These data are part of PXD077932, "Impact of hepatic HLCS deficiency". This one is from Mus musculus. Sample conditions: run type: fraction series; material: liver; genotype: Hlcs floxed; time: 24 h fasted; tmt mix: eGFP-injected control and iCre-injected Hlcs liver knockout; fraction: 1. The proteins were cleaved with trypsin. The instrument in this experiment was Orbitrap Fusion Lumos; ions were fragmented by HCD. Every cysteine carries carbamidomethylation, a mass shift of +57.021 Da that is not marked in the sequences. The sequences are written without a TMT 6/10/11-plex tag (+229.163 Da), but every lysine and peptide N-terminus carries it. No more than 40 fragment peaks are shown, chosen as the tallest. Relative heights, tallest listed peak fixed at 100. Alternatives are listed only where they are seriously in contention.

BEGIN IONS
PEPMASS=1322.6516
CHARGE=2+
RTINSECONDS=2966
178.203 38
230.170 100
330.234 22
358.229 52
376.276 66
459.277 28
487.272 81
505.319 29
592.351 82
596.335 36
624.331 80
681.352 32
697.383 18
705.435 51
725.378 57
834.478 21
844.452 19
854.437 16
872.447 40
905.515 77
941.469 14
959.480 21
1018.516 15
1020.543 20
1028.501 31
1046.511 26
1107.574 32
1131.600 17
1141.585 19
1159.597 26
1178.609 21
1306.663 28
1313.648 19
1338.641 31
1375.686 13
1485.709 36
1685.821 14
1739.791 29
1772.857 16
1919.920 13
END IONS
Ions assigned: y1 +K (376.276) | y2 +E (505.319) | y3 +S (592.351) | y4 +I (705.435) | y5 +E (834.478) | y6 +A (905.515) | y7 +D (1020.543) | y8 +S (1107.574) | y9 +A (1178.609) | y10 +C (1338.641) | y11 +F (1485.709) | y13 +SL (1685.821) | y14 +S (1772.857) | y15 +F (1919.920) | b1 +Q (358.229) | b2 +E (487.272) | b3 +H (624.331) | b4 +T (725.378) | b5 +F (872.447) | b6 +S (959.480) | b7 +S (1046.511) | b8 +L (1159.597) | b9 +F (1306.663) | b13 (1739.791) | b5-18 (854.437) | b6-18 (941.469) | b7-18 (1028.501) | b8-18 (1141.585) | a1 (330.234) | a2 (459.277) | a3 (596.335) | a4 (697.383) | a5 (844.452) | a7 (1018.516) | a8 (1131.600) | parent-18^2 (1313.648) | intact tag (230.170)
Match: QEHTFSSLFCASDAEISEK
Certainty: 99%
Modifications: only the fixed ones | Error: -0.2 ppm | Backbone bonds with an ion: 18 of 18 | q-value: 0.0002 | Protein: Murinoglobulin-1 (Mug1, P28665) | Taxon: Mus musculus | Precursor neutral mass: 2643.289 Da | Residues whose order the peaks leave open: none